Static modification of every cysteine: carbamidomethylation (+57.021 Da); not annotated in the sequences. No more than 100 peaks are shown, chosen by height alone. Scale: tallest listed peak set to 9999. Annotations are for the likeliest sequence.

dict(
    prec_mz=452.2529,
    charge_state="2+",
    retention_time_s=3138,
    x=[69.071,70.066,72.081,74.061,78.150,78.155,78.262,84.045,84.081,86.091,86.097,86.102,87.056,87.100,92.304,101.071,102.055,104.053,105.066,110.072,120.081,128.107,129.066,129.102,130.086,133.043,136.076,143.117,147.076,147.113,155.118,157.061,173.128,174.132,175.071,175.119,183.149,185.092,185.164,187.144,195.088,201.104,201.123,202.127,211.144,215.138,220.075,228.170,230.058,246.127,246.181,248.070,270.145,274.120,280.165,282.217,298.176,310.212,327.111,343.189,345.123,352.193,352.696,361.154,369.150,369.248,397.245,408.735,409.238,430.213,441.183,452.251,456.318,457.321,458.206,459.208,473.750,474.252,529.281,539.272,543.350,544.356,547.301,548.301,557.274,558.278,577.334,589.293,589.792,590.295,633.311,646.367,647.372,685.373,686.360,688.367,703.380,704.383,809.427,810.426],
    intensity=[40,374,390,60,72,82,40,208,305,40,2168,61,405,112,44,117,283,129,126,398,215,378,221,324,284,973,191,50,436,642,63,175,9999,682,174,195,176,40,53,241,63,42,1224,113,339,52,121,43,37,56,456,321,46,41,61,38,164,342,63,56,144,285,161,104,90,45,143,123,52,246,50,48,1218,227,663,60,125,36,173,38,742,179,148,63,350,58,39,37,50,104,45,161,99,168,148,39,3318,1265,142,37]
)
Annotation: 70.066 immonium P, 72.081 immonium V, 84.081 immonium K-NH3, 86.097 immonium L/I, 87.100 immonium L/I isotope, 129.102 y1-H2O+, 130.086 y1-NH3+, 133.043 immonium C(cam), 147.113 y1+, 173.128 a2+, 174.132 a2+ isotope, 183.149 int. PL-CO, 185.092 int. SP, 201.123 b2+, 202.127 b2+ isotope, 211.144 int. PL, 220.075 int. CS-CO, 228.170 y2-H2O+, 230.058 int. CS-H2O, 246.127 int. IC-CO, 246.181 y2+, 248.070 int. CS, 274.120 int. IC, 280.165 int. SPL-H2O, 298.176 int. SPL, 310.212 int. PLV, 327.111 int. CSP-H2O, 343.189 y6-H2O++, 345.123 int. CSP, 352.193 y6++, 352.696 y6++ isotope, 361.154 b3+, 397.245 int. SPLV, 408.735 y7++, 409.238 y7++ isotope, 452.251 prec++, 456.318 y4+, 457.321 y4+ isotope, 458.206 int. ICSP, 459.208 int. ICSP isotope, 543.350 y5+, 544.356 y5+ isotope, 685.373 y6-H2O+, 686.360 y6-NH3+, 703.380 y6+, 704.383 y6+ isotope
Best match: SICSPLVK
How sure: 99%
Modified residues: only the fixed ones | Elemental formula: C39H70N10O12S | Mass error: +1.9 ppm | Protein: Myoferlin (Myof, Q69ZN7) | Taxon: Mus musculus

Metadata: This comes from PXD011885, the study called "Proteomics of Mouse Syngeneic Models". Sampled organism(s): Mus musculus. Sample conditions: strain: CT26; tumor type: colorectal cancer; extract: membrane-enriched fraction. Enzymatic digestion was performed using trypsin. Tandem mass spectra were obtained on Q Exactive by means of HCD fragmentation.